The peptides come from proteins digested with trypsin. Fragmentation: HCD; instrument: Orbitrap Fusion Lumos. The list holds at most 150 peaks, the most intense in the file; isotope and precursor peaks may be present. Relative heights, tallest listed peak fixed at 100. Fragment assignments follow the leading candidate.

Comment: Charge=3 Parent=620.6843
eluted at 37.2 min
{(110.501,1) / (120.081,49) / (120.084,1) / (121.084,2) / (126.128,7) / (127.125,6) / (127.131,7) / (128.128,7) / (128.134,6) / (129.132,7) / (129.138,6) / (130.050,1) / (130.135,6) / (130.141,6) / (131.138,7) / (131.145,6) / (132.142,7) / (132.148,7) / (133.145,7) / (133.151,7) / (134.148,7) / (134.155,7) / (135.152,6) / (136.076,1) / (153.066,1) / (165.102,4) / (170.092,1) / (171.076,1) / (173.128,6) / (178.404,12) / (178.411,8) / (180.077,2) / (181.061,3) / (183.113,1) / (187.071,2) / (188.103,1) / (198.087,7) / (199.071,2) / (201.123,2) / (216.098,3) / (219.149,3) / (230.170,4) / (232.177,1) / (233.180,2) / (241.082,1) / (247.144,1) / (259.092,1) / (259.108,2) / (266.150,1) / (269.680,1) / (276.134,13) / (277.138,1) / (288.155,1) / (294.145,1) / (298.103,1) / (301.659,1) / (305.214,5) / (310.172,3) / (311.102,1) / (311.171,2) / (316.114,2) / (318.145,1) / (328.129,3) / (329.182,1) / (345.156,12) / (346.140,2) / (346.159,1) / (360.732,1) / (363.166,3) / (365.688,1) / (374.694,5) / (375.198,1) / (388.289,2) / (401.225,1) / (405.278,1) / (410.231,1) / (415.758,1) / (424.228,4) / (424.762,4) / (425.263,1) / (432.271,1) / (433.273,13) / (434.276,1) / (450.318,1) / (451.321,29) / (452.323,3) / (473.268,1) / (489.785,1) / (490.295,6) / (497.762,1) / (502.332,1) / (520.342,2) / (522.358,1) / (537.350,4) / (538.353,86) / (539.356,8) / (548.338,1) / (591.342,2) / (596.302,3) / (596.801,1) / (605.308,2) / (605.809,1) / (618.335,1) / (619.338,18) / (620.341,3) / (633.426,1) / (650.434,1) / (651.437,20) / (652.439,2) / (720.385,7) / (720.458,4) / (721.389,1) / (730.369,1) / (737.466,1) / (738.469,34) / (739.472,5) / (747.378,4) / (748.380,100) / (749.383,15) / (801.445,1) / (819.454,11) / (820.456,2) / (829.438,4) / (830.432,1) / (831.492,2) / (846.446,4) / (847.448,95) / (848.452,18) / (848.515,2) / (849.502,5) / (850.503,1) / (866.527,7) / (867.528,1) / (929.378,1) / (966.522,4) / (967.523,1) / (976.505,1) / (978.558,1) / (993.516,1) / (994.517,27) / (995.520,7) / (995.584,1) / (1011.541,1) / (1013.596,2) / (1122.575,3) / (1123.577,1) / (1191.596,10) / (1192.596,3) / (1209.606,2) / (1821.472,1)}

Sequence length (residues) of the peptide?
Residues: 11.

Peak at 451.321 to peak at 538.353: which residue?
Here the gap is 87.032, a match for serine (S) with its residue mass of 87.032.

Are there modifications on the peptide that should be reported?
Yes. What should be reported: a TMTpro tag on the N-terminus and a TMTpro tag on K11.

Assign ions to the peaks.
451.321 y1 +K(tmtpro); 538.353 y2 +S; 269.680 y2(2+); 651.437 y3 +L; 738.469 y4 +S; 866.527 y5 +Q; 1013.596 y6 +F; 433.273 b1 +(tmtpro)-Q; 490.295 b2 +G; 748.380 b4 +EE; 847.448 b5 +V; 994.517 b6 +F; 1122.575 b7 +Q; 1209.606 b8 +S; 520.342 y2-H2O; 633.426 y3-H2O; 720.458 y4-H2O; 360.732 y4-H2O(2+); 848.515 y5-H2O; 849.502 y5-NH3; 424.762 y5-H2O(2+); 995.584 y6-H2O; 473.268 b2-NH3; 730.369 b4-H2O; 829.438 b5-H2O; 976.505 b6-H2O; 1191.596 b8-H2O; 405.278 a1; 591.342 a3; 720.385 a4; 819.454 a5; 966.522 a6; 173.128 internal SL-CO; 183.113 internal SL-H2O; 187.071 internal GE; 188.103 internal QS-CO; 198.087 internal QS-H2O; 201.123 internal SL; 216.098 internal QS; 219.149 internal VF-CO; 241.082 internal EE-H2O; 247.144 internal VF; 259.092 internal EE; 276.134 internal FQ; 288.155 internal SLS; 298.103 internal GEE-H2O; 311.171 internal QSL-H2O; 316.114 internal GEE; 329.182 internal QSL; 345.156 internal FQS-H2O; 363.166 internal FQS; 120.081 F immonium; 305.214 whole tag; 126.128 reporter ion; 127.125 reporter ion; 127.131 reporter ion; 128.128 reporter ion; 128.134 reporter ion; 129.132 reporter ion; 129.138 reporter ion; 130.135 reporter ion; 130.141 reporter ion; 131.138 reporter ion; 131.145 reporter ion; 132.142 reporter ion; 132.148 reporter ion; 133.145 reporter ion; 133.151 reporter ion; 134.148 reporter ion; 134.155 reporter ion; 135.152 reporter ion; 121.084 F immonium 13C; 277.138 internal FQ 13C; 346.159 internal FQS-H2O 13C; 425.263 y5-H2O(2+) 13C; 434.276 b1 13C; 452.323 y1 13C; 539.356 y2 13C; 652.439 y3 13C; 721.389 a4 13C; 739.472 y4 13C; 749.383 b4 13C; 820.456 a5 13C; 848.452 b5 13C; 850.503 y5-NH3 13C; 867.528 y5 13C; 967.523 a6 13C; 995.520 b6 13C; 1123.577 b7 13C; 1192.596 b8-H2O 13C

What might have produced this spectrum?
(tmtpro)-QGEEVFQSLSK(tmtpro)
Probability: 99%
Runners-up: -

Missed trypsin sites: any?
There are none.

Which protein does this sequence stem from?
Stalled ribosome sensor GCN1 (GCN1, Q92616), residues 2624 to 2634.

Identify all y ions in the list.
y1, y2, y3, y4, y5 and y6.